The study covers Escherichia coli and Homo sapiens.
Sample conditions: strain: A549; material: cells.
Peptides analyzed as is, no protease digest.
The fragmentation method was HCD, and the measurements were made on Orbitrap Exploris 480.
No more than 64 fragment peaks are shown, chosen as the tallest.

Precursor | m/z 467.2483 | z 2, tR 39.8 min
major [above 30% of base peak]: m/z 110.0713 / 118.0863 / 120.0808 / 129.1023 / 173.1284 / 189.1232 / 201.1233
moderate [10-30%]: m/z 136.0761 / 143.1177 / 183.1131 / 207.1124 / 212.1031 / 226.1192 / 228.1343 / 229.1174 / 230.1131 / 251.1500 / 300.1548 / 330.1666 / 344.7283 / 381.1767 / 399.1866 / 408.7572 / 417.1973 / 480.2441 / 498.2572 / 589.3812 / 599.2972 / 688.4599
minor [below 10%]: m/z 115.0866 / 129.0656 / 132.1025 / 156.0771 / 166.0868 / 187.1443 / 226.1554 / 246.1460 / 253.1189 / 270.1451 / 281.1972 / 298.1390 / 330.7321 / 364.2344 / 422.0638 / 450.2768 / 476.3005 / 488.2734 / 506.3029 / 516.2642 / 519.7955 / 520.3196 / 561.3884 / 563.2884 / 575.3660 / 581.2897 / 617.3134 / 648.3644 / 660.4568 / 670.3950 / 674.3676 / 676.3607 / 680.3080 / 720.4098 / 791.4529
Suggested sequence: TVESVTQAV
Conf.: 99%
Could also be: none found
Elemental formula: C39H68N10O16 | Error: +0.6 ppm | Explained intensity: 35% | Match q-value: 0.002 | Taxon: Homo sapiens
Peak annotations: 118.0863: y1, 173.1284: a2, 183.1131: b2-H2O, 189.1232: y2, 201.1233: b2, 300.1548: y3-NH3, 330.1666: b3, 399.1866: b4-H2O, 417.1973: b4, 488.2734: a5, 498.2572: b5-H2O, 516.2642: b5, 599.2972: b6-H2O, 617.3134: b6